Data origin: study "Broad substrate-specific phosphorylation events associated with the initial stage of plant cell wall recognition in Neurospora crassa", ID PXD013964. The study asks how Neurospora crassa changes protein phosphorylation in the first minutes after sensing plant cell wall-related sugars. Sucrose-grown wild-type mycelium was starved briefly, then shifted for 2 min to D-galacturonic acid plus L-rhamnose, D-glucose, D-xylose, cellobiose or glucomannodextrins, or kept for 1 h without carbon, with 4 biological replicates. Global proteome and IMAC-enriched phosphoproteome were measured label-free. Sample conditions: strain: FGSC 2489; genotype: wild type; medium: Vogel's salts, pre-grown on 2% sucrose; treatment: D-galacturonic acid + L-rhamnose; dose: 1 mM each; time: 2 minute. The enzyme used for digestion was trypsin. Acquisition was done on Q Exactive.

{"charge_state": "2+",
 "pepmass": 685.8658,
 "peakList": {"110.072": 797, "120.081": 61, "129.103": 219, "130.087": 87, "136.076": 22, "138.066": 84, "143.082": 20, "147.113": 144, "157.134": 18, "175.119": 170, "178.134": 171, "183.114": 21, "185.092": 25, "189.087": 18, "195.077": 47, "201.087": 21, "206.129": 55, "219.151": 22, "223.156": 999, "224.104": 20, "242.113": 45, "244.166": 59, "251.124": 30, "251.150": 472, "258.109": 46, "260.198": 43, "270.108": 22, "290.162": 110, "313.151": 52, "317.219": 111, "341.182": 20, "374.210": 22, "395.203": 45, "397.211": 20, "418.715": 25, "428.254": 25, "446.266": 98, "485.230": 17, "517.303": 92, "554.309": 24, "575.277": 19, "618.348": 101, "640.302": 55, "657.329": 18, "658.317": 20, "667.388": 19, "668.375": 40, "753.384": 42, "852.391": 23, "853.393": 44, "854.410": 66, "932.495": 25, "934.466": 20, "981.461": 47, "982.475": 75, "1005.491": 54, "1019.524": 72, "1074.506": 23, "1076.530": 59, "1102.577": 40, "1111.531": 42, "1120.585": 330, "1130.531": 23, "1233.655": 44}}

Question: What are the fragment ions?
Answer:
ion	m/z
y1 +K	147.113
y2 +L	260.198
y3 +G	317.219
y4 +E	446.266
y5 +A	517.303
y6 +T	618.348
y9 +SNL	932.495
y10 +S	1019.524
y11 +T	1120.585
y12 +I	1233.655
b2 +HI	251.150
b6	640.302
b7 +L	753.384
b11	1111.531
y1-H2O	129.103
y1-NH3	130.087
y4-H2O	428.254
y11-H2O	1102.577
b8-H2O 2+	418.715
a2	223.156
int TS	189.087
int AE	201.087
int AEG	258.109
Imm-H	110.072

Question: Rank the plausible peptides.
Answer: HITSSNLTAEGLK - firm, 99%

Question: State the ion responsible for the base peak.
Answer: Ion: a2. m/z: 223.156. Corresponds to the first 2 residues (HI), charge 1+, minus CO.

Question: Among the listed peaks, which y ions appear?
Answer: y1, y2, y3, y4, y5, y6, y9, y10, y11 and y12.

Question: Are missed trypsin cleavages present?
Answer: Count: 0.